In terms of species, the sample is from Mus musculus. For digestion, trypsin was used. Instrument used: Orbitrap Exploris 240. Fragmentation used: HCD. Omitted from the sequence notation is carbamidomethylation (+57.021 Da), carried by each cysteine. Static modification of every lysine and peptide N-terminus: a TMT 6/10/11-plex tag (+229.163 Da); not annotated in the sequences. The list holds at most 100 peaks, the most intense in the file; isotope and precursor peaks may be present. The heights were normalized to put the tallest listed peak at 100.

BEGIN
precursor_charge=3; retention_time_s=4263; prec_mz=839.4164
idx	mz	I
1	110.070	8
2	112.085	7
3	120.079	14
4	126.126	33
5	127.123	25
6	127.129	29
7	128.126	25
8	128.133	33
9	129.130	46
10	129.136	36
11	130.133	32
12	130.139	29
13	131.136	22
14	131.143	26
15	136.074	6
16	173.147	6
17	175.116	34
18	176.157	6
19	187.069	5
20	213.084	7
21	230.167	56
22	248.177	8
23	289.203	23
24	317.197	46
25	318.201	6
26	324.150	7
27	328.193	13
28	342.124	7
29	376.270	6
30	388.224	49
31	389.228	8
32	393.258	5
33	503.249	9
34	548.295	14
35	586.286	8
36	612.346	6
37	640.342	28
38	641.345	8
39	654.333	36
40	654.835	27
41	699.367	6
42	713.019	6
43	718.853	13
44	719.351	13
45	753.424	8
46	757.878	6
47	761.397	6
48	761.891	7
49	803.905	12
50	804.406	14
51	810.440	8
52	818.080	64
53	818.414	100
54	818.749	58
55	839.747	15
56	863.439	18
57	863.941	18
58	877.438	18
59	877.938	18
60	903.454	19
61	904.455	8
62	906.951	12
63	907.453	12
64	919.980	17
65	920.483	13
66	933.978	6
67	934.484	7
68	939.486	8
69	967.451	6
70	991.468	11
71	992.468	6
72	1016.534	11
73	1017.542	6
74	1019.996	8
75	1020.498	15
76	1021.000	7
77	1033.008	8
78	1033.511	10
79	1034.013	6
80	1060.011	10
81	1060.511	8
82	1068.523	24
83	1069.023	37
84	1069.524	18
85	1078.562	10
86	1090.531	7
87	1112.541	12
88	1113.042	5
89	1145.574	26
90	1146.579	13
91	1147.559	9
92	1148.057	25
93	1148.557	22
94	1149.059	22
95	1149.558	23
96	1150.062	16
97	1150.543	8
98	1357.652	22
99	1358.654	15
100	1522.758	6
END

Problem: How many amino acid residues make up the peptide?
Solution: Peptide length = 20 residues.

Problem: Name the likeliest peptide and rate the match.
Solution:
#1 SPPELGERPDEIGFIM[+15.9949]DNVR | 99%

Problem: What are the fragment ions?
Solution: {"112.085": "imm. R-NH3", "120.079": "imm. F", "126.126": "tag reporter", "127.123": "tag reporter", "127.129": "tag reporter", "128.126": "tag reporter", "128.133": "tag reporter", "129.130": "tag reporter", "129.136": "tag reporter", "130.133": "tag reporter", "130.139": "tag reporter", "131.136": "tag reporter", "131.143": "tag reporter", "175.116": "y1", "230.167": "intact tag", "289.203": "a1", "317.197": "b1", "318.201": "b1 isotope", "324.150": "internal PPE", "342.124": "internal PDE", "388.224": "y3", "389.228": "y3 isotope", "503.249": "y4", "548.295": "b8++", "586.286": "y5-CH4SO", "612.346": "a4", "640.342": "b4", "641.345": "b4 isotope", "654.333": "b10++", "654.835": "b10++ isotope", "699.367": "y6-CH4SO", "718.853": "b11++", "719.351": "b11++ isotope", "753.424": "b5", "803.905": "b13++", "804.406": "b13++ isotope", "810.440": "b6", "818.080": "precursor-CH4SO+++", "818.414": "precursor-CH4SO+++ isotope", "818.749": "precursor-CH4SO+++ 2nd isotope", "877.438": "b14++", "877.938": "b14++ isotope", "903.454": "y8-CH4SO", "904.455": "y8-CH4SO isotope", "933.978": "b15++", "934.484": "b15++ isotope", "939.486": "b7", "967.451": "y8", "1016.534": "y9-CH4SO", "1017.542": "y9-CH4SO isotope", "1078.562": "b8-NH3", "1145.574": "y10-CH4SO", "1146.579": "y10-CH4SO isotope", "1357.652": "y12-CH4SO", "1358.654": "y12-CH4SO isotope"}

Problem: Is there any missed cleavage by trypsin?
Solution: Count: 0.